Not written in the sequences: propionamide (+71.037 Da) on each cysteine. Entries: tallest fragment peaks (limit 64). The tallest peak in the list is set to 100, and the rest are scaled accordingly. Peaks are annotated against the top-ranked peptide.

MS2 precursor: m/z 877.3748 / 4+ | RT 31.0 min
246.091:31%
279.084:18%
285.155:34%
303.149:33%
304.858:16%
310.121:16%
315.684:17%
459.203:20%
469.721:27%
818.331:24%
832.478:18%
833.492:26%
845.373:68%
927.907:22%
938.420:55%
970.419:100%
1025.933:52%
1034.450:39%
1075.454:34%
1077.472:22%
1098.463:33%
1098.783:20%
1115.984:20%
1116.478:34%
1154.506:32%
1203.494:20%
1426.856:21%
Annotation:
m/z 246.091: int AC
m/z 285.155: b3+
m/z 303.149: int CK
m/z 459.203: b4+
m/z 469.721: y8++
m/z 845.373: y15++
m/z 938.420: y17-CH4SO++
m/z 970.419: y17++
m/z 1025.933: y18-NH3++
m/z 1034.450: y18++
m/z 1098.463: y28+++
m/z 1115.984: y19++
m/z 1116.478: y19++ iso1
m/z 1154.506: y10+
Candidate peptides:
* NVACKN(deam)GQTNCYQSYSTM(ox)SITDCRETGSSK (70%)
* NVACKNGQTN(deam)CYQSYSTM(ox)SITDCRETGSSK (10%)
Precursor neutral mass: 3505.470 Da

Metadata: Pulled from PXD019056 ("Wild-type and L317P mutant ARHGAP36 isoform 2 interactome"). Taxonomy: Mus musculus. Sample conditions: strain: NIH-3T3; material: fibroblast cells; treatment: retroviral transduction of ARHGAP36-LAP; time: 24 hours after transduction; medium: DMEM with 10% calf serum; extract: LAP tandem affinity purification (anti-GFP and S-protein beads), on-bead digest. The proteins underwent trypsin digestion.